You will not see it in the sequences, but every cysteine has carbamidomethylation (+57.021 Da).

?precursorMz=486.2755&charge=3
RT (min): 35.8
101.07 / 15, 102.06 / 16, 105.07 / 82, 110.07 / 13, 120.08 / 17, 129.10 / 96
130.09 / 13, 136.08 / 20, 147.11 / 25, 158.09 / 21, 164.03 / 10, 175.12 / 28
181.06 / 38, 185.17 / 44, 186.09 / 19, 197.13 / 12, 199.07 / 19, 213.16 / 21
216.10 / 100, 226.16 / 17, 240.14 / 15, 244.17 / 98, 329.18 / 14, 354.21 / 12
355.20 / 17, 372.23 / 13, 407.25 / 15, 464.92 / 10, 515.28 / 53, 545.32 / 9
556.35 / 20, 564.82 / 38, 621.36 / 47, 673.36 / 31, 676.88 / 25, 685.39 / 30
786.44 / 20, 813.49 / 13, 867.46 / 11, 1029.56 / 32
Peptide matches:
- SQLVSQ[Deamidated]KEAIQPK (possible, 50%)
Peak identities:
mz,ion
216.10,b2+
244.17,y2+
129.10,y1-H2O+
515.28,b5+
621.36,y11++
185.17,internal LV-CO
564.82,y10++
1029.56,y9+
685.39,y6+
676.88,y12-NH3++
147.11,y1+
213.16,internal LV
556.35,y5+
199.07,b2-NH3+
226.16,y2-H2O+
355.20,y3-NH3+
102.06,imm. E
101.07,imm. Q
407.25,y7++
329.18,b3+
130.09,y1-NH3+
813.49,y7+
372.23,y3+
354.21,y3-H2O+

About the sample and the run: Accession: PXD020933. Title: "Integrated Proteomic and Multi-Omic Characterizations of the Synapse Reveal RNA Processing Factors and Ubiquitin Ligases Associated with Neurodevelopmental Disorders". Organisms in this study: Homo sapiens and Mus musculus. Conditions of this sample: material: cortex; genotype: wild type; treatment: immunoprecipitation with anti-CUL3; time: adult; extract: immunoprecipitate. Digested with trypsin. Fragmentation by HCD; spectra measured on Q Exactive.